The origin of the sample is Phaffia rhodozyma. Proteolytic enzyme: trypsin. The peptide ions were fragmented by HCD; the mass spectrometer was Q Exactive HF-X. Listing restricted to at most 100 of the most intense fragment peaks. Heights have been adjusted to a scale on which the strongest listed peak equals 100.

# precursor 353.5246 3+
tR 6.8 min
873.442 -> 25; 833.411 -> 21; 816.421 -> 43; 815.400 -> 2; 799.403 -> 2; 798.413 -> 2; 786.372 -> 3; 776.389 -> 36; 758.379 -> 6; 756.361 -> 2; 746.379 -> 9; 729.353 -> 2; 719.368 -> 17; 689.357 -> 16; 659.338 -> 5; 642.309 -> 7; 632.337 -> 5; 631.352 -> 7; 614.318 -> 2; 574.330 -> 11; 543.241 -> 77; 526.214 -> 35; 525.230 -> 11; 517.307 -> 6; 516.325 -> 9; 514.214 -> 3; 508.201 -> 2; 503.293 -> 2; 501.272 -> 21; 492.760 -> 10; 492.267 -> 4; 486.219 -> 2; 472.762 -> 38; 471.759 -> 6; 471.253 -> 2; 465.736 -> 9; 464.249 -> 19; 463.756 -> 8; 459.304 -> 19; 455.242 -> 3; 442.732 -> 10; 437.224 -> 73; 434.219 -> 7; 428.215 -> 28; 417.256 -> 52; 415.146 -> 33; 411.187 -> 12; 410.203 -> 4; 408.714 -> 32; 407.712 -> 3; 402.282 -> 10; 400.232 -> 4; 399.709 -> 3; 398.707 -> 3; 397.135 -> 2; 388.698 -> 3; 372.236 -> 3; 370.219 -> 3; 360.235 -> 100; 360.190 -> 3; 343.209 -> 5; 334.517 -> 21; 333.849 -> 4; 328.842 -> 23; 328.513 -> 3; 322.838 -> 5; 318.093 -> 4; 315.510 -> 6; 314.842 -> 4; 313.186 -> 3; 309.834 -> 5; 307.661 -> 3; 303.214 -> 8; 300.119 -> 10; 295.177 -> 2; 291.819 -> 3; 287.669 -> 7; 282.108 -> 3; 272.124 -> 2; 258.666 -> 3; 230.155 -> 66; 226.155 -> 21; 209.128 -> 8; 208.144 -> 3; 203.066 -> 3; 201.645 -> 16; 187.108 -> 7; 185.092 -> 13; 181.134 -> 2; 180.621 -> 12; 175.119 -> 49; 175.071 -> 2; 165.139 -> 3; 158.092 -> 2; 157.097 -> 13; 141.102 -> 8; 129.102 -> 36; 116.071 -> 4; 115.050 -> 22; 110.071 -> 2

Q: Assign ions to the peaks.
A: y1 +R at 175.119, y2 +K(gg) at 417.256, y3 +V at 516.325, y3(2+) at 258.666, y4 +D at 631.352, y5 +D at 746.379, y6 +S at 833.411, y7(2+) +P at 465.736, b2 +KP at 226.155, b3 +S at 313.186, b3(2+) at 157.097, b4 +D at 428.215, b5 +D at 543.241, b5(2+) at 272.124, b6 +V at 642.309, y1-NH3 at 158.092, y2-NH3 at 400.232, y5-NH3 at 729.353, y6-H2O at 815.400, b2-H2O at 208.144, b3-H2O at 295.177, b4-H2O at 410.203, b4-NH3 at 411.187, b5-H2O at 525.230, b5-NH3 at 526.214, a6 at 614.318, int(PSD-H2O) at 282.108, int(PSD) at 300.119, int(SDD) at 318.093, int(PSDD) at 415.146, int(PSDDV) at 514.214

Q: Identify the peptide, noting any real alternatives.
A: KPSDDVK(gg)R
How sure: 0.99

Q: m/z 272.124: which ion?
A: Assignment for m/z 272.124: b5(2+), i.e. the first 5 residues (KPSDD), charge 2+.